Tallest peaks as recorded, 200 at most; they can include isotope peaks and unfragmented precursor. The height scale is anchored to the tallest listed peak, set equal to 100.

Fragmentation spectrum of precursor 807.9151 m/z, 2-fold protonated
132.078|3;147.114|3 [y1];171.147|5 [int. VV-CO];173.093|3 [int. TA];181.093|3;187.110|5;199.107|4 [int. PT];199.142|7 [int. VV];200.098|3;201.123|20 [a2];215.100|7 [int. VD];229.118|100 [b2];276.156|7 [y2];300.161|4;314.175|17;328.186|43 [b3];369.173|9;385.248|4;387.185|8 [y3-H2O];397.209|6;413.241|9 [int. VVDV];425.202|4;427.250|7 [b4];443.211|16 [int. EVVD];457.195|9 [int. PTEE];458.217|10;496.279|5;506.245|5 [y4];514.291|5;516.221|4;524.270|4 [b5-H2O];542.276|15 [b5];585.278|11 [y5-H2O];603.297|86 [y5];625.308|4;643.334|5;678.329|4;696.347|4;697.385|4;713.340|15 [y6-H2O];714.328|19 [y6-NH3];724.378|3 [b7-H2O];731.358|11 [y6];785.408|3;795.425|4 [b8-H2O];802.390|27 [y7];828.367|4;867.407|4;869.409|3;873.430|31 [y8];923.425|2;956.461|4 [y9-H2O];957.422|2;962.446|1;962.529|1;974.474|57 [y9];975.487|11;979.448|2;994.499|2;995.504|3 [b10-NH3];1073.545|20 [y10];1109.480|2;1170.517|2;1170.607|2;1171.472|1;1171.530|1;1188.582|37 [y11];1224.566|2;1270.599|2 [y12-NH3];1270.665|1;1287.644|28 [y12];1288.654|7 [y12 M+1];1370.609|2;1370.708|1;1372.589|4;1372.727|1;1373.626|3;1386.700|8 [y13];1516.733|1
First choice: VEVVDVTAAQPTEEK (0.99)
Modifications: none
Bond coverage: 12 of 14
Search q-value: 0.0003
Source protein: Dehydrin ERD14-like (LOC101512214, A0A1S2Y7V6)
Organism: Cicer arietinum
Residues whose order the peaks leave open: V1-E2, T12-E13

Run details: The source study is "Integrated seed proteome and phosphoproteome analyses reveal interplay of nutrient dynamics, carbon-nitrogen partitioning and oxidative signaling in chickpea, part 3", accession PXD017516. The sample originates from Cicer arietinum. For digestion, trypsin was used. Spectra from TripleTOF 6600.